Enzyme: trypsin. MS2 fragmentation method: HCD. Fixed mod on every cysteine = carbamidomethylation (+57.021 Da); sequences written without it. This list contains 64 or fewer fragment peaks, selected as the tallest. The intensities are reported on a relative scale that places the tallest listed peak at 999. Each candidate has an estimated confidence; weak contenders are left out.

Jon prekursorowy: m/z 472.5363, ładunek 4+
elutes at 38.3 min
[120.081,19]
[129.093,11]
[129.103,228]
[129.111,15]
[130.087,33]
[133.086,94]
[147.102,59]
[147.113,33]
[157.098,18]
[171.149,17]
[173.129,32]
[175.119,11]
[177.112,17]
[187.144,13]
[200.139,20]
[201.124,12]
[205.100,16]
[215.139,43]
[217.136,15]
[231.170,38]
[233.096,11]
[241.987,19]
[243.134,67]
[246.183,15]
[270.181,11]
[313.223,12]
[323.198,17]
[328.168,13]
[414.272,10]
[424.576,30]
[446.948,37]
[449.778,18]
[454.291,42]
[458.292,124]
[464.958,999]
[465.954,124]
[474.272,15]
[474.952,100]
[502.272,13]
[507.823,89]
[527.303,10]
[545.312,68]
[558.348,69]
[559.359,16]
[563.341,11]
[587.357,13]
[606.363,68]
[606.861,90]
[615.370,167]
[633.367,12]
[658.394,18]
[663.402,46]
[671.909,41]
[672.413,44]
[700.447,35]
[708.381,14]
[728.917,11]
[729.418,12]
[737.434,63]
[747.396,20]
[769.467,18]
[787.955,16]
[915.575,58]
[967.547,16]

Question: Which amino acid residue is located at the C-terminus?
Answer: Residue: lysine (K).

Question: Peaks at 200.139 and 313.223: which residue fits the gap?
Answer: Observed 113.084, residue mass 113.084, matched to leucine or isoleucine (L/I).

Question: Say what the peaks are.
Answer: 147.11 [y1], 246.18 [y2], 587.36 [y5], 700.45 [y6], 915.58 [y8], 458.29 [y8++], 507.82 [y9++], 558.35 [y10++], 615.37 [y11++], 671.91 [y12++], 737.43 [y13++], 787.96 [y14++], 563.34 [y15+++], 200.14 [b2], 313.22 [b3], 414.27 [b4], 545.31 [b5], 658.39 [b6], 129.10 [y1-H2O], 130.09 [y1-NH3], 449.78 [y8-NH3++], 606.36 [y11-H2O++], 606.86 [y11-NH3++], 663.40 [y12-NH3++], 728.92 [y13-NH3++], 527.30 [b5-H2O], 474.27 [internal KLTM], 672.41 [y12++ iso1], 729.42 [y13-NH3++ iso1]

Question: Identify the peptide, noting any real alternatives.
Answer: AKLTMLNTVSKIRGQVK
Estimated probability: 0.99
Runners-up: none close

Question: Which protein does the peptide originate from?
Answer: Endophilin-A2 (SH3GL1, Q99961), residues 66 to 82.

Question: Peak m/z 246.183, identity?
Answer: m/z 246.183 represents y2, namely the last 2 residues (VK), charge 1+.